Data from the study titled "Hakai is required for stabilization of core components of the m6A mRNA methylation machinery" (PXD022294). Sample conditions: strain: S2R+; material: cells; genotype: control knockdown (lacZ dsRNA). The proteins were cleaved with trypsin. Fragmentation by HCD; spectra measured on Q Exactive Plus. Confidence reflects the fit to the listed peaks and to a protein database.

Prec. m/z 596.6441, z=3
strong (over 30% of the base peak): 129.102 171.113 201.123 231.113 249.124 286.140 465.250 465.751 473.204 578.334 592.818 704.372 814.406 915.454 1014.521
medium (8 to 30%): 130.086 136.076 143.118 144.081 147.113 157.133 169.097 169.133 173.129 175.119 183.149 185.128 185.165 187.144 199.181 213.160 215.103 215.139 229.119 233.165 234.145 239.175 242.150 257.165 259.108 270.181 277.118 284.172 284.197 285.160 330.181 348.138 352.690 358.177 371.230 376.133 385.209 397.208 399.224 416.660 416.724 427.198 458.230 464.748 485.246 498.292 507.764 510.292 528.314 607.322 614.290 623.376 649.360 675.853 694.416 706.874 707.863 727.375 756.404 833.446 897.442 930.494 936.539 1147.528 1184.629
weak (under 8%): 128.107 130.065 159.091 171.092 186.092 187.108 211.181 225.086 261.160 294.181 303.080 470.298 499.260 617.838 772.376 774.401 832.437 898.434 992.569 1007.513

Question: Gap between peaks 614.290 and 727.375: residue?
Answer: Spacing 113.085 -> leucine or isoleucine (L/I), residue mass 113.084.

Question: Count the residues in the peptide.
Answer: 16 amino acid residues.

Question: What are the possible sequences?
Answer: EFVDIGIVTSIESNHK - confident

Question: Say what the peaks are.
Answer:
129.102,y1-H2O
130.086,y1-NH3
147.113,y1
249.124,a2
259.108,b2-H2O
270.181,internal-GIV
277.118,b2
284.172,y2
284.197,internal-IGI
286.140,internal-DIG
358.177,b3-H2O
371.230,internal-GIVT
385.209,internal-VDIG
399.224,internal-DIGI
458.230,y8++
473.204,b4-H2O
485.246,y4
507.764,y9++
592.818,y11++
614.290,y5
649.360,y12++
706.874,y13++
727.375,y6
756.404,y14++
774.401,b7
814.406,y7
897.442,y8-H2O
898.434,y8-NH3
915.454,y8
1014.521,y9
1184.629,y11

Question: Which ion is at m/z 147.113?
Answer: m/z 147.113 = y1; the last residue (K), charge 1+.

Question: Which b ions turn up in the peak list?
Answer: b2 and b7.

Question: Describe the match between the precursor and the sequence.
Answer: A theoretical m/z of 596.6440 puts the error at +0.2 ppm.